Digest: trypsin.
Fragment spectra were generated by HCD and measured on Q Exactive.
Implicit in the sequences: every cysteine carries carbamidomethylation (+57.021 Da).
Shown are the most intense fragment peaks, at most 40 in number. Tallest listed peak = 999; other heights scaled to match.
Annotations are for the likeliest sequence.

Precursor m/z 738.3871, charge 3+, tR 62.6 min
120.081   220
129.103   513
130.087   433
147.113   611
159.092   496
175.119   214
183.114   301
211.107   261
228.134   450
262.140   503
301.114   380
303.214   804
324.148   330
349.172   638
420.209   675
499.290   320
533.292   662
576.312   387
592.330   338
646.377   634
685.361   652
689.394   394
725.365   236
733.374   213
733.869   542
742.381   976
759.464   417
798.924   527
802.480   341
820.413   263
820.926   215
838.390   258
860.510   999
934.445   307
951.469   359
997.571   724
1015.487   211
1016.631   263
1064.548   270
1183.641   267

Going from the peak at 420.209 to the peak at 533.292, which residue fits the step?
The gap equals 113.083 and corresponds to leucine or isoleucine (L/I), which has a residue mass of 113.084.

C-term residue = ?
It is lysine (K).

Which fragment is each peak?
{"y1": 147.113, "y2": 262.140, "y3": 349.172, "y4": 420.209, "y5": 533.292, "y6": 646.377, "y7": 759.464, "y8": 860.510, "y9": 997.571, "y9^2": 499.290, "y10": 1183.641, "y10^2": 592.330, "y12^2": 685.361, "y13^2": 742.381, "y14^2": 798.924, "y1-H2O": 129.103, "y1-NH3": 130.087, "y13-H2O^2": 733.374, "y13-NH3^2": 733.869, "int(VQ)": 228.134, "int(NGE)": 301.114, "int(WH)": 324.148, "imm F": 120.081, "imm W": 159.092}

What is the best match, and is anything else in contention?
FNVQKINGEWHTIILASDK
Probability correct: 0.90

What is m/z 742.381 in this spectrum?
m/z 742.381 represents y13^2, namely the last 13 residues (NGEWHTIILASDK), charge 2+.

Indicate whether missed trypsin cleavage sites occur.
1, on the C-terminal side of K5.